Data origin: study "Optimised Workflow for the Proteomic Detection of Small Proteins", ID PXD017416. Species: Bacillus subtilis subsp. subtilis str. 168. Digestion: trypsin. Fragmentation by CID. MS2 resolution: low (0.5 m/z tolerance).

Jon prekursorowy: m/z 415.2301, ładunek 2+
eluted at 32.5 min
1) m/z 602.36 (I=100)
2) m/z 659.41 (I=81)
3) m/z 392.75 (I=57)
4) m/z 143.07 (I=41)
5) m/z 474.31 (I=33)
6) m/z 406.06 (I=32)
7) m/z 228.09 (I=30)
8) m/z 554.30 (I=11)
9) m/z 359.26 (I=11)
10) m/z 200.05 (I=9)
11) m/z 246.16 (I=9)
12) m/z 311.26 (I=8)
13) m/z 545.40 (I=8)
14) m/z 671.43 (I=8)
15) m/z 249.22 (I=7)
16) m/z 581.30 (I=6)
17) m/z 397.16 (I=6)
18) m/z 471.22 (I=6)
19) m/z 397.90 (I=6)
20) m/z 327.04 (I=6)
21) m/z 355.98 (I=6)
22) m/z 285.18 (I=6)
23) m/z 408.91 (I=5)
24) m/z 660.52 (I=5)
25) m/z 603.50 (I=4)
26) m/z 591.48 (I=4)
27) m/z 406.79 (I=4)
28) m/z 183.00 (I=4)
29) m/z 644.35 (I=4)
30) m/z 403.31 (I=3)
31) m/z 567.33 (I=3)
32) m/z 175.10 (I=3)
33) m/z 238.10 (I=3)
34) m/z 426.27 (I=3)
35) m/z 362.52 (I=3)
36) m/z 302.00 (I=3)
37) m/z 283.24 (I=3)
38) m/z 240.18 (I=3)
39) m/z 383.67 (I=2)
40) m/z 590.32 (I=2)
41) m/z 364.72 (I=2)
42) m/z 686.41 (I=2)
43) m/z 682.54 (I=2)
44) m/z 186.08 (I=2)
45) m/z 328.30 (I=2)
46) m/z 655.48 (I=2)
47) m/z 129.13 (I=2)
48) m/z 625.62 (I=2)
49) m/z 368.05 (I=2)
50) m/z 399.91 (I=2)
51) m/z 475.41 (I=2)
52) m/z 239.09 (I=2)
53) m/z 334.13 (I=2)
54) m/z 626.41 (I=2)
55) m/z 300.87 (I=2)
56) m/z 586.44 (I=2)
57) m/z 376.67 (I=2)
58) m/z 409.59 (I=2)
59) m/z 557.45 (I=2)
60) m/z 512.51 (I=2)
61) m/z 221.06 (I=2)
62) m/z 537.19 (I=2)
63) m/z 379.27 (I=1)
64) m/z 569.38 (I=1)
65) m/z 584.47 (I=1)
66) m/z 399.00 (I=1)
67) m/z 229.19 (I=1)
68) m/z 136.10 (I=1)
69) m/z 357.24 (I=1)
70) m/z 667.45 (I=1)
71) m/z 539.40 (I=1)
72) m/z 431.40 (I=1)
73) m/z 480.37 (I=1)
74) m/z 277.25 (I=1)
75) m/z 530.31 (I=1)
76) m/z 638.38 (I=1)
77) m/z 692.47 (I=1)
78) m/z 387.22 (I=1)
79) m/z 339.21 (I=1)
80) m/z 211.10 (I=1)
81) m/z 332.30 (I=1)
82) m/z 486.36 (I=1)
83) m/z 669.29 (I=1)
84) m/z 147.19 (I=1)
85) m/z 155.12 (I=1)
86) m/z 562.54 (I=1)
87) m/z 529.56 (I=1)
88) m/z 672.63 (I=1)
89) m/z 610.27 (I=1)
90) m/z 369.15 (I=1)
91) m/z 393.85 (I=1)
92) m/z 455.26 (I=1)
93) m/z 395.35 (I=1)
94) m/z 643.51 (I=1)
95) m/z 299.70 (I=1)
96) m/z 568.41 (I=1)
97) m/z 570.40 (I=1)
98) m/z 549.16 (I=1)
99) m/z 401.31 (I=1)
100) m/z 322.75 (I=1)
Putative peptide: [Carbamidomethyl]-LGGADIAR
Match probability: 80%
Precursor neutral mass: 828.446 Da
Fragment ions: a1 at 143.07, y1 at 175.10, a2 at 200.05, b2 at 228.09, y2 at 246.16, b3 at 285.18, y3 at 359.26, prec-H2O(2+) at 406.06, b5 at 471.22, y4 at 474.31, y4 13C at 475.41, y5 at 545.40, y6 at 602.36, y6 13C at 603.50, y7 at 659.41, y7 13C at 660.52